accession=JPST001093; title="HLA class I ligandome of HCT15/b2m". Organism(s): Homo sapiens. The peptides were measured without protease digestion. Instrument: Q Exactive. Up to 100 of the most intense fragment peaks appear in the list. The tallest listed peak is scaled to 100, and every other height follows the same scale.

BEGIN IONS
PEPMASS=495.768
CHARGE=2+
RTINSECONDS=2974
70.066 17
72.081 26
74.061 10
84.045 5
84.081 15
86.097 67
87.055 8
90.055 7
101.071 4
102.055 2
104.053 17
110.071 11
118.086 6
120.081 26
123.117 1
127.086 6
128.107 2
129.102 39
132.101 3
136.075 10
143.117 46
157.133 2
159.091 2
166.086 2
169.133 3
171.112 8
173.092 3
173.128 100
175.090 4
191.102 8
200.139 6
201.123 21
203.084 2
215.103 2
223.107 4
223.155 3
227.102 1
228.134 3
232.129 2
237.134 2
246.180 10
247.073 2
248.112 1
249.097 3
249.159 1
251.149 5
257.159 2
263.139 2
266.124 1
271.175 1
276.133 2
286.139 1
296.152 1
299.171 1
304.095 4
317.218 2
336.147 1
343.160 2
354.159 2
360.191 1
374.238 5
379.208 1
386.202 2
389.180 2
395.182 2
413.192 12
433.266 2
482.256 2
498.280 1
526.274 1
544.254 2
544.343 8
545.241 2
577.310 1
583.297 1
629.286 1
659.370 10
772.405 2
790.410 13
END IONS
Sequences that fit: {"SLMDGLGAKV": "99%"}
Modified residues: none | Molecular formula: C42H75N11O14S | Theoretical neutral mass: 989.5216 Da | Matched intensity: 61% | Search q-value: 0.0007 | Order taken from the database: S1-L2, G5-L6
Interpreted peaks:
  118.086 y1 +V
  246.180 y2 +K
  317.218 y3 +A
  374.238 y4 +G
  544.343 y6 +GL
  659.370 y7 +D
  790.410 y8 +M
  201.123 b2 +SL
  772.405 y8-H2O
  173.128 a2
  143.117 GL-CO internal
  171.112 GL internal
  200.139 AK internal
  228.134 GLG internal
  247.073 MD internal
  257.159 GAK internal
  286.139 DGL internal
  299.171 GLGA internal
  304.095 MDG internal
  343.160 DGLG internal
  72.081 immonium V
  84.081 immonium K-NH3
  86.097 immonium L/I
  104.053 immonium M